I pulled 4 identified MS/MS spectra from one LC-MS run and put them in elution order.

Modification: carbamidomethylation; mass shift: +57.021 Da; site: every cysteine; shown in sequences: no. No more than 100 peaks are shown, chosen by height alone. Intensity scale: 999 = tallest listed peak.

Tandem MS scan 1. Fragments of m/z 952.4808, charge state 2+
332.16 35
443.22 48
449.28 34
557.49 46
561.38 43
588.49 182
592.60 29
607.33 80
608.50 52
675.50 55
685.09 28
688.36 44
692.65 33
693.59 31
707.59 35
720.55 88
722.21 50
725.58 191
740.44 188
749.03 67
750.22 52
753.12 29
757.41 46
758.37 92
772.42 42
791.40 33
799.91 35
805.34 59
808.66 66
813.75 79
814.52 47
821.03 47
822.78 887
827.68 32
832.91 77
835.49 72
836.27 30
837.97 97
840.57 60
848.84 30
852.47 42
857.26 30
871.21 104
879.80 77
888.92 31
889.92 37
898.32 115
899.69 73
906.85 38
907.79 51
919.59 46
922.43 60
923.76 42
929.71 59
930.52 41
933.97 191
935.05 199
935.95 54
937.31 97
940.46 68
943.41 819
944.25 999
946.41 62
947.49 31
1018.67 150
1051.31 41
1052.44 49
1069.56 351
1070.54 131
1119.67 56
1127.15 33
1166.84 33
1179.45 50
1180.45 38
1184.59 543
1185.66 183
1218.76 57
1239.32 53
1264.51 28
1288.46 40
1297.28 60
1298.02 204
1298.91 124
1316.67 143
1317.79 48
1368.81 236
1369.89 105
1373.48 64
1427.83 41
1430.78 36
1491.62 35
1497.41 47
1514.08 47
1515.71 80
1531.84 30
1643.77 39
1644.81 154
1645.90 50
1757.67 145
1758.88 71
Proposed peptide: FIFQAIDDNDHGGTIIK
Assignment confidence: confident
Identified fragments:
y6+ 588.49
b5+ 607.33
b6+ 720.55
y7+ 725.58
y14++ 749.03
y15++ 822.78
b7+ 835.49
y8+ 840.57
parent-H2O++ 943.41
y10+ 1069.56
y10+ 13C 1070.54
y11+ 1184.59
y11+ 13C 1185.66
b11+ 1316.67
b11+ 13C 1317.79
y13+ 1368.81
y13+ 13C 1369.89
b13+ 1430.78
b14+ 1531.84
b15+ 1644.81
b15+ 13C 1645.90

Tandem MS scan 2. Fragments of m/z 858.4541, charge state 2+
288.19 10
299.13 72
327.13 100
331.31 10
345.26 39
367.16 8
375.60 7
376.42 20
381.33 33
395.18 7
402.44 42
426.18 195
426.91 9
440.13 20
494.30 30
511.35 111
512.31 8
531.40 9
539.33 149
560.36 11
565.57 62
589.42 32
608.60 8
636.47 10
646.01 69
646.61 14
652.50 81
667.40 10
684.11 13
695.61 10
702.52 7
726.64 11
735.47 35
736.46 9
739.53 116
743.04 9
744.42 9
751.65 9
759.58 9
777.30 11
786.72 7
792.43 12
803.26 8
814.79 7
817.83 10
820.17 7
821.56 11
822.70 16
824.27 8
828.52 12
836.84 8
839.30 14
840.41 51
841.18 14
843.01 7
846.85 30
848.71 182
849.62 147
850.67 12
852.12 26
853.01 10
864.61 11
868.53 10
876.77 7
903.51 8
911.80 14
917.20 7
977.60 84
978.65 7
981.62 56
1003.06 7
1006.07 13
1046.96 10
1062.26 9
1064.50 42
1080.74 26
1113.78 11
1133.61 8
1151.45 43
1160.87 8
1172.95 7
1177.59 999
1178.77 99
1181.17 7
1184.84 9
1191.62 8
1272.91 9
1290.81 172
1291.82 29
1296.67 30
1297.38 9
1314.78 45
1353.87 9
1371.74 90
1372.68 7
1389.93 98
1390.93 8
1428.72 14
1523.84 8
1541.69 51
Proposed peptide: YYVLPVIESSYGGIR
Assignment confidence: confident
Identified fragments:
a2+ 299.13
b2+ 327.13
y3+ 345.26
y4+ 402.44
b3+ 426.18
a4+ 511.35
b4+ 539.33
y5+ 565.57
y11++ 589.42
y12++ 646.01
y6+ 652.50
b6+ 735.47
b6+ 13C 736.46
y7+ 739.53
b7+ 848.71
b8+ 977.60
b8+ 13C 978.65
y9+ 981.62
b9+ 1064.50
y10+ 1080.74
b10+ 1151.45
y11+ 1177.59
y11+ 13C 1178.77
y12+ 1290.81
y12+ 13C 1291.82
b11-H2O+ 1296.67
b11+ 1314.78
b12+ 1371.74
b12+ 13C 1372.68
y13+ 1389.93
y13+ 13C 1390.93
b14+ 1541.69

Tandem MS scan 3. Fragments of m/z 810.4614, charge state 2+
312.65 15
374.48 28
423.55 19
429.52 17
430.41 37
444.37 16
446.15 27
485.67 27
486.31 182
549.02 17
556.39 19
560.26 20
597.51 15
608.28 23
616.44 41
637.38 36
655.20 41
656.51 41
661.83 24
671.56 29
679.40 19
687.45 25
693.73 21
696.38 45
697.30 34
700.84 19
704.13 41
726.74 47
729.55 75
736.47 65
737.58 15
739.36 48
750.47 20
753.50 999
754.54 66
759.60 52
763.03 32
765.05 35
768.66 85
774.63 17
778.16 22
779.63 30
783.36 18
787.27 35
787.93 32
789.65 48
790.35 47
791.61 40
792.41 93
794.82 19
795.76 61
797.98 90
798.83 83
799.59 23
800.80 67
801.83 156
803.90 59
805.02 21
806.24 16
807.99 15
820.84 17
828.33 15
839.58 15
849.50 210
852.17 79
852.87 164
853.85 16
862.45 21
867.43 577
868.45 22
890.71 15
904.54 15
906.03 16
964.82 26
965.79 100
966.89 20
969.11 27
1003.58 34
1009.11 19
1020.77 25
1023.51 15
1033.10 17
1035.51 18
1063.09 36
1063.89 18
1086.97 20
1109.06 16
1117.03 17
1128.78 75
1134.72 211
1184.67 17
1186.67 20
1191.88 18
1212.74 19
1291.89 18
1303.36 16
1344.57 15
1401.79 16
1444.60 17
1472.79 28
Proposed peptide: AGLSYYIVPAVPLTR
Assignment confidence: confident
Identified fragments:
y4+ 486.31
b6-H2O+ 637.38
b6+ 655.20
y6+ 656.51
y7-NH3+ 736.47
y7-NH3+ 13C 737.58
b7-H2O+ 750.47
y7+ 753.50
y7+ 13C 754.54
b7+ 768.66
parent-H2O++ 801.83
b8-H2O+ 849.50
y8+ 852.87
y8+ 13C 853.85
b8+ 867.43
b8+ 13C 868.45
y9+ 965.79
y9+ 13C 966.89
y10+ 1128.78
b11+ 1134.72

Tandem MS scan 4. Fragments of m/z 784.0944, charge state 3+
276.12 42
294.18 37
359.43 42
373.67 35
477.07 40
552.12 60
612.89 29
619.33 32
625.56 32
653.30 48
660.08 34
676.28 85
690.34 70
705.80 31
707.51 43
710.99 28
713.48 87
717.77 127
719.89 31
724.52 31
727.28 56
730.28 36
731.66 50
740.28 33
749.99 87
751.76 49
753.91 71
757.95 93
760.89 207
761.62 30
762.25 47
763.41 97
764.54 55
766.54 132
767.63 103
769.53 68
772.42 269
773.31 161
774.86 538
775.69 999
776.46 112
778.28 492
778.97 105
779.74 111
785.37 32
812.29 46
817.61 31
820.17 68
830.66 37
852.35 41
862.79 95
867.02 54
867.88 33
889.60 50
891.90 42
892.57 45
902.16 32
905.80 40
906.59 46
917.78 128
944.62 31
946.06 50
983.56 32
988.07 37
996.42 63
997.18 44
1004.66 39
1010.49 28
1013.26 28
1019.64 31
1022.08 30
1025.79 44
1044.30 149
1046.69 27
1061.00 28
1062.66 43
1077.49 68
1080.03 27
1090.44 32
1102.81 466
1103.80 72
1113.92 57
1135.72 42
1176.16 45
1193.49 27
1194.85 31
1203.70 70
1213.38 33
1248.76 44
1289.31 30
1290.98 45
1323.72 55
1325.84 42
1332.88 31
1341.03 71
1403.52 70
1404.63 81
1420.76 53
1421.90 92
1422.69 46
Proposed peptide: VLLGSVTNYVTTNASCPITIVK
Assignment confidence: fairly confident
Identified fragments:
b14++ 717.77
b15++ 760.89
b8-H2O+ 766.54
y14-H2O++ 774.86
parent-H2O+++ 778.28
y8+ 917.78
b20-H2O++ 1044.30
b10+ 1046.69
b21++ or y10+ 1102.81
y11+ 1203.70
b12+ 1248.76

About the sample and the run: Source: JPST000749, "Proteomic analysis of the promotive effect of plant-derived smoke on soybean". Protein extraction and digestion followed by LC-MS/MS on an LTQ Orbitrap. Proteolysis was carried out with trypsin. The data come from LTQ Orbitrap. Fragment tolerance: 0.5 m/z.